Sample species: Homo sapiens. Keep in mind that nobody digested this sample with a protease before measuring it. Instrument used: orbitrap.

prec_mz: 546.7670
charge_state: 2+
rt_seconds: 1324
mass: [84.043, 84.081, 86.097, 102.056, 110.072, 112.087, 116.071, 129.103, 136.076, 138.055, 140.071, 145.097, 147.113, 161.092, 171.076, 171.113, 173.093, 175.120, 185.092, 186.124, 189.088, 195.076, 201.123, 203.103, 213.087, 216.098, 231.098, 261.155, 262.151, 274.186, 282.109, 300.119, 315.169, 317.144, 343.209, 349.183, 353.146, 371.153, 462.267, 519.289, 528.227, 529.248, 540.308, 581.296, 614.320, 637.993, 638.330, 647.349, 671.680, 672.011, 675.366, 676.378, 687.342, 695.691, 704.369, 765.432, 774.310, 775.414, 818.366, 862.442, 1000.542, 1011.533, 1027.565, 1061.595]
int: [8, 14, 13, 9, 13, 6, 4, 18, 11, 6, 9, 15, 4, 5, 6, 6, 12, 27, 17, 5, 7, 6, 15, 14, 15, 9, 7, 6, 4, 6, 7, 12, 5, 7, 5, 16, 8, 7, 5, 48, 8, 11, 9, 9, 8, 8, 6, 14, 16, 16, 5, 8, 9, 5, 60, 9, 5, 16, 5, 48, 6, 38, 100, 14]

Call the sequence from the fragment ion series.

The precursor at m/z 546.7670 with charge 2+ has a neutral mass of 1091.519 Da.

Beginning at water plus a proton (19.018), read the y ions from the C-terminus:
y1 175.120: +156.102 = R
y2 262.151: +87.031 = S
y3 349.183: +87.032 = S
y4 462.267: +113.084 = L/I
y5 519.289: +57.022 = G
y6 647.349: +128.060 = Q
y7 704.369: +57.020 = G
y8 775.414: +71.045 = A
y9 862.442: +87.028 = S
From the final y ion to the full peptide (MH+): 230.08 = a gap that fits E + T (order open)

Combined: <gap 230.08>SAGQGLSSR. These steps give only the mass of each gap. L is written for L/I.

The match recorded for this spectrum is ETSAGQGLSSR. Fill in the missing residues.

230.08 Da is ET, whose residues add up to 230.090.
Whole peptide: calculated 1091.521 Da, measured 1091.519.

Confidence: 99%
Annotated peaks: 84.04 = imm(E-H2O) | 86.10 = imm(L/I) | 102.06 = a1 | 112.09 = imm(R-NH3) | 175.12 = y1 | 203.10 = a2 | 213.09 = b2-H2O | 216.10 = int. SAG | 231.10 = b2 | 262.15 = y2 | 300.12 = b3-H2O | 315.17 = y6-H2O++ | 317.14 = int. TSAG | 349.18 = y3 | 371.15 = b4-H2O | 462.27 = y4 | 519.29 = y5 | 647.35 = y6 | 687.34 = y7-NH3 | 704.37 = y7 | 775.41 = y8 | 862.44 = y9